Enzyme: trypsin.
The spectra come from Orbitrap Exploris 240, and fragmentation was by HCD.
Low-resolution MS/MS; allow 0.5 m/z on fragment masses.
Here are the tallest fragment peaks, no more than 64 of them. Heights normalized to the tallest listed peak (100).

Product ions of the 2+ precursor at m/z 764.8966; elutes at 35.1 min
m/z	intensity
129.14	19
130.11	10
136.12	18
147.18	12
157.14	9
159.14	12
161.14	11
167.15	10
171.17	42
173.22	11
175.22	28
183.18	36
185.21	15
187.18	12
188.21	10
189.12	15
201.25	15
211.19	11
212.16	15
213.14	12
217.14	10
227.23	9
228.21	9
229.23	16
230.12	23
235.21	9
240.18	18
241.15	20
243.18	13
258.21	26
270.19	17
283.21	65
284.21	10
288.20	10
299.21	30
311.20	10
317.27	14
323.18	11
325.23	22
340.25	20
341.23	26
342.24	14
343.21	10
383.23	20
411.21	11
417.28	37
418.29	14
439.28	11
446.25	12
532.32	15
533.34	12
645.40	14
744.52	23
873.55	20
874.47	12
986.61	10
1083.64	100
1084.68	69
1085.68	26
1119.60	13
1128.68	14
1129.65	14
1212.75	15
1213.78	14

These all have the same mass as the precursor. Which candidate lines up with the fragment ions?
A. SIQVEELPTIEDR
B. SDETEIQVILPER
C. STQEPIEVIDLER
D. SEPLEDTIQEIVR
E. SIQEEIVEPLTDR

C
Matched fragment ions of the b and y series: 3 for A, 2 for B, 12 for C, 2 for D and 2 for E.

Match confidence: 99%
Fragment matches:
- 1083.64: y9
- 1084.68: y9 13C
- 171.17: b2-18
- 417.28: y3
- 299.21: b3-18
- 175.22: y1
- 744.52: y6
- 873.55: y7
- 532.32: y4
- 189.12: b2
- 1212.75: y10
- 645.40: y5
- 317.27: b3
- 1213.78: y10 13C
- 446.25: b4
- 874.47: y7 13C
- 161.14: a2
- 986.61: y8
- 157.14: y1-18